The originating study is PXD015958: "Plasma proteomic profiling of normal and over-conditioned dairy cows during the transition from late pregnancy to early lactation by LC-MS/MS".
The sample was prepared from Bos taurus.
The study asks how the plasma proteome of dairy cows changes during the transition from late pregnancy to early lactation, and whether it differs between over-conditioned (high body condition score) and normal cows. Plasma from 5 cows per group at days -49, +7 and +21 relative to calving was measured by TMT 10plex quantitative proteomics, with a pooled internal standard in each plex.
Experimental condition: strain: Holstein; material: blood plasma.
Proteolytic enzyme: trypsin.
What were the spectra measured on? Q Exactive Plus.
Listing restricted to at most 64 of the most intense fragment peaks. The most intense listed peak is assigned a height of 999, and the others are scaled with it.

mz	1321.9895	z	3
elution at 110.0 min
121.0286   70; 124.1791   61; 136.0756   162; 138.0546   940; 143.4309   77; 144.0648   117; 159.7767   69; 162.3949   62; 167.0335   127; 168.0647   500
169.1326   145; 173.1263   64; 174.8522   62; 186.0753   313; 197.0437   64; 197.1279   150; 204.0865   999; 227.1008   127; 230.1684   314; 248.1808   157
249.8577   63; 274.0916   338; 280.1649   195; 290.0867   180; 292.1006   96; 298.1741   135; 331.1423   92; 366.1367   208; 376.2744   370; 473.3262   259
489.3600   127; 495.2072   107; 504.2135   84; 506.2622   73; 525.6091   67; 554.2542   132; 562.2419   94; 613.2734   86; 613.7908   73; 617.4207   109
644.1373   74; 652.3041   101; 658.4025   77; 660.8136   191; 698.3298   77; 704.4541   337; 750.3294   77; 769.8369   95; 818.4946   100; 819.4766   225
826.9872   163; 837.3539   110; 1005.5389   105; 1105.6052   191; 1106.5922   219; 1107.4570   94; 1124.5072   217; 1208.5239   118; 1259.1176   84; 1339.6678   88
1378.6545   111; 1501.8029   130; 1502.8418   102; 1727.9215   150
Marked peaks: 136.0756 Y immonium, 230.1684 tag ion, 280.1649 internal PVT-18, 298.1741 internal PVT, 331.1423 internal LGC[Carbamidomethyl], 376.2744 y1, 489.3600 y2, 562.2419 b3, 617.4207 y4, 704.4541 y5, 750.3294 b5, 819.4766 y6, 837.3539 b6, 1005.5389 y7, 1106.5922 y8, 1124.5072 b9, 1502.8418 y12
Ranking: {"[TMT6plex]-C[Carbamidomethyl]GDTSSSTVTLGC[Carbamidomethyl]LVSSYMPEPVTVTWN[Deamidated]SGALK[TMT6plex]": 0.85}
Chemical formula: C165[13C]8H277N39[15N]2O58S3 | Precursor mass error: +2.8 ppm | Backbone bonds with an ion: 12 of 32